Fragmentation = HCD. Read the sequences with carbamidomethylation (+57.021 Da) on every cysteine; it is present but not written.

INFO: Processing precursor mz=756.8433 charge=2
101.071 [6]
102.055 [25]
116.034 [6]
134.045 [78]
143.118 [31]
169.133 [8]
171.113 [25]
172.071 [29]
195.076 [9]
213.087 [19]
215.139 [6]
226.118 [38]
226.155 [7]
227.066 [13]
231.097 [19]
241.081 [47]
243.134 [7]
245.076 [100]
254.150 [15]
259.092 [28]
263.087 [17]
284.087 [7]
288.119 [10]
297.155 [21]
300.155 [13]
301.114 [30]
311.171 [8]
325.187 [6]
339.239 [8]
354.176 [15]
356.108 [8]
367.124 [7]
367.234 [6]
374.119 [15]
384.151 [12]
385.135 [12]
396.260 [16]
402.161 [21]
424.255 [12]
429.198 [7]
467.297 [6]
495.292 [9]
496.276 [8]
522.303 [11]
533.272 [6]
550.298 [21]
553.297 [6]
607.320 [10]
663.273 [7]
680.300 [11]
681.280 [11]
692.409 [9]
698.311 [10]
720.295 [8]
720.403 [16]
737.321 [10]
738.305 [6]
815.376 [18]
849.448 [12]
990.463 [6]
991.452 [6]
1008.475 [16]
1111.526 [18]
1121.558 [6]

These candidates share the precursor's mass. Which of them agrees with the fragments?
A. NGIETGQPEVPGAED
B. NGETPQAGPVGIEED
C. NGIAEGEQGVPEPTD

NGETPQAGPVGIEED, labeled B.

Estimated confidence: near certain
Labelled peaks:
m/z 101.071: imm(Q)
m/z 102.055: imm(E)
m/z 116.034: y1-H2O+
m/z 134.045: y1+
m/z 143.118: GI-CO internal
m/z 171.113: GI internal
m/z 172.071: b2+
m/z 213.087: ET-H2O internal
m/z 215.139: IE-CO internal
m/z 226.118: PQ internal
m/z 231.097: ET internal
m/z 241.081: EE-H2O internal
m/z 243.134: IE internal
m/z 245.076: y2-H2O+
m/z 254.150: GPV internal
m/z 259.092: EE internal
m/z 263.087: y2+
m/z 284.087: b3-NH3+
m/z 288.119: GET internal
m/z 297.155: PQA internal
m/z 300.155: GIE internal
m/z 301.114: b3+
m/z 311.171: GPVG internal
m/z 325.187: AGPV internal
m/z 354.176: PQAG internal
m/z 367.234: PVGI internal
m/z 374.119: y3-H2O+
m/z 384.151: b4-H2O+
m/z 385.135: b4-NH3+
m/z 402.161: b4+
m/z 429.198: GIEE internal
m/z 496.276: PVGIE internal
m/z 550.298: PQAGPV internal
m/z 680.300: b7-H2O+
m/z 681.280: b7-NH3+
m/z 698.311: b7+
m/z 737.321: b8-H2O+
m/z 738.305: b8-NH3+
m/z 815.376: y8+
m/z 990.463: b11-H2O+
m/z 991.452: b11-NH3+
m/z 1008.475: b11+
m/z 1111.526: y11+
m/z 1121.558: b12+